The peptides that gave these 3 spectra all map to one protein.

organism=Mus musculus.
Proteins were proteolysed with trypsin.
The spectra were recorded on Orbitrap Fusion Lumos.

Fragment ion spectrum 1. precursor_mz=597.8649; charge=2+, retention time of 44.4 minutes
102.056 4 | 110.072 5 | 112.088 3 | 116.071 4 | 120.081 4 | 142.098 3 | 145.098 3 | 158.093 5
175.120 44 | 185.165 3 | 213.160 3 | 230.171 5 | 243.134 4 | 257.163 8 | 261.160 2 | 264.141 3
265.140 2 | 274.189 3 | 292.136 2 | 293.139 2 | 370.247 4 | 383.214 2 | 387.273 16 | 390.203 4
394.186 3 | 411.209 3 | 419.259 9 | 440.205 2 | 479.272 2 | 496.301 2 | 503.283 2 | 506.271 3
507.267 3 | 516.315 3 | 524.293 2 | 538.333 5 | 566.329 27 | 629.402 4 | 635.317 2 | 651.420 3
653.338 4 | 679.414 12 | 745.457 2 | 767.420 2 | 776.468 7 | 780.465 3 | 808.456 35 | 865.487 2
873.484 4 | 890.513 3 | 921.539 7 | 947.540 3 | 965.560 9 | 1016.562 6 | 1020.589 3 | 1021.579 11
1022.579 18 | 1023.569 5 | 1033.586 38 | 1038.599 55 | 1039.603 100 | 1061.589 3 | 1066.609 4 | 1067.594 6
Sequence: (tmtpro)-NFIELVR
How sure: 99%
Annotation: 175.120 is y1, 808.456 is b4, 566.329 is b2, 387.273 is y3, 679.414 is b3, 419.259 is b1, 257.163 is y2-NH3, 921.539 is b5, 776.468 is y6, 158.093 is y1-NH3, 538.333 is a2, 120.081 is Imm-F, 390.203 is FIE internal, 629.402 is y5, 102.056 is Imm-E, 370.247 is y3-NH3, 780.465 is a4, 651.420 is a3, 516.315 is y4, 112.088 is Imm-R-NH3, 274.189 is y2

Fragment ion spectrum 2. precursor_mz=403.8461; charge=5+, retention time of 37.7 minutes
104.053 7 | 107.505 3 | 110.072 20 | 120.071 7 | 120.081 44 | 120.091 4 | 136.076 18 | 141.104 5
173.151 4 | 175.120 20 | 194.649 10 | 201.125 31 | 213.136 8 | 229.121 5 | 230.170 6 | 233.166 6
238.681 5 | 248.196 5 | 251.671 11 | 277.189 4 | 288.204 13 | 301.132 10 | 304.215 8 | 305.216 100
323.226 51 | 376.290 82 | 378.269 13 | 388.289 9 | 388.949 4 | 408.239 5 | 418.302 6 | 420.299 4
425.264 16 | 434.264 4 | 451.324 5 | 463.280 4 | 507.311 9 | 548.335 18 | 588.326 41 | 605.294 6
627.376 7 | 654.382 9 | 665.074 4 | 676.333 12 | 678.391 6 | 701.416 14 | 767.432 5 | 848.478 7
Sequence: (tmtpro)-K(tmtpro)DLTTFLYHLR
How sure: 99%
Annotation: 305.216 is intact tag, 120.081 is Imm-F, 588.326 is y4, 110.072 is Imm-H, 175.120 is y1, 136.076 is Imm-Y, 425.264 is y3, 701.416 is y5, 288.204 is y2, 213.136 is y3^2, 848.478 is y6, 408.239 is y3-NH3

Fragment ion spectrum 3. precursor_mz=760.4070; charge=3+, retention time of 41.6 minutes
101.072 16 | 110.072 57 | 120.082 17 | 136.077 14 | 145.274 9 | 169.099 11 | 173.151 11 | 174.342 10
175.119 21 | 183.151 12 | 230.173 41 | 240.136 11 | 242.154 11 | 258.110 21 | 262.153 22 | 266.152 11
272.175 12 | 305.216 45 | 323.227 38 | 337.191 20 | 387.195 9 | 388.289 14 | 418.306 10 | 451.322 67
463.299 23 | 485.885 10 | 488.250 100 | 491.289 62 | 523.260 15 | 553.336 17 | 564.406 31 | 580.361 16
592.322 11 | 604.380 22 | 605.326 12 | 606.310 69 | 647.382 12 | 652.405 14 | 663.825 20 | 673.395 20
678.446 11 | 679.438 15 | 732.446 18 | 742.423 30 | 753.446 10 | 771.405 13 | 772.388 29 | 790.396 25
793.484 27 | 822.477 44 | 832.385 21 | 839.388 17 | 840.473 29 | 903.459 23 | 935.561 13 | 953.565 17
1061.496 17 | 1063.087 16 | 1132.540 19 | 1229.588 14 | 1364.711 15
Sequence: (tmtpro)-FTVTSLPPAASAASADPESR
How sure: 90%
Annotation: 488.250 is y4, 305.216 is intact tag, 822.477 is b5-H2O, 262.153 is y2, 832.385 is y8, 175.119 is y1, 663.825 is y14^2, 337.191 is PPAA internal, 1132.540 is y12, 553.336 is b2, 953.565 is b6, 120.082 is Imm-F, 1061.496 is y11, 652.405 is b3, 1229.588 is y13, 935.561 is b6-H2O, 266.152 is PPA internal, 240.136 is PAA internal, 753.446 is b4

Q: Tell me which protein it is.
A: Solute carrier family 12 member 5 (Slc12a5, Q91V14).

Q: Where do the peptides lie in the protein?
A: FTVTSLPPAASAASADPESR (5-24), NFIELVR (813-819), KDLTTFLYHLR (896-906).

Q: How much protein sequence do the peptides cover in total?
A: They cover 38 of 1138 residues (3%).